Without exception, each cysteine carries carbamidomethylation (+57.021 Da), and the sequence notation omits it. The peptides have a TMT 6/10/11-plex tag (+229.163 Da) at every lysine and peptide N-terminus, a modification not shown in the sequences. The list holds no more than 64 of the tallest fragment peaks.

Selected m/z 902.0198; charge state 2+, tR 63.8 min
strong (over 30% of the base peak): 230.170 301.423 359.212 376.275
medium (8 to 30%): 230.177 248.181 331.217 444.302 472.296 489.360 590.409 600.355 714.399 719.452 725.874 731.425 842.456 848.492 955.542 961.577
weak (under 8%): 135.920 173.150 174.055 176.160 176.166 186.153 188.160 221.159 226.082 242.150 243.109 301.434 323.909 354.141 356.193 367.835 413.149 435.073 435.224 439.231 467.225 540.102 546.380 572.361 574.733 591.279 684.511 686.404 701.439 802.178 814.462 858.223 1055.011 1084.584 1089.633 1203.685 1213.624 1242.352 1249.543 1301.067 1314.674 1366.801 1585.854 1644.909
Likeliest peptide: Q[+0.9840]IQNQLEETLK [99%]
Modifications: deamidation on Q1
Molecular formula: C73[13C]8H137N17[15N]2O26
Calculated monoisotopic mass: 1802.0191 Da
Precursor error: +3.3 ppm
Cleavages seen: 10 of 10
Protein: BAR/IMD domain-containing adapter protein 2 (Baiap2, Q8BKX1)
Residues: 85-95
Neutral mass: 1802.025 Da
Ion assignments:
230.17,cleaved tag
242.15,internal-IQ
243.11,internal-QN
331.22,a1
356.19,internal-IQN
359.21,b1
376.28,y1
444.30,a2
472.30,b2
489.36,y2
572.36,a3
590.41,y3
600.36,b3
686.40,a4
701.44,y4-H2O
714.40,b4
719.45,y4
814.46,a5
842.46,b5
848.49,y5
955.54,b6
961.58,y6
1084.58,b7
1089.63,y7
1203.69,y8
1213.62,b8
1314.67,b9

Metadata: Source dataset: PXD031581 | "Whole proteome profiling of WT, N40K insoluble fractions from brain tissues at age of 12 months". Species sampled: Mus musculus. The sample: run type: fraction series; material: hippocampus; time: 12 months of age; extract: RIPA-insoluble fraction (8 M urea, 2% SDS); tmt mix: wild type and N40K transgenic; fraction: 34. Digestion enzyme: trypsin. Instrument and fragmentation method: Q Exactive HF, HCD.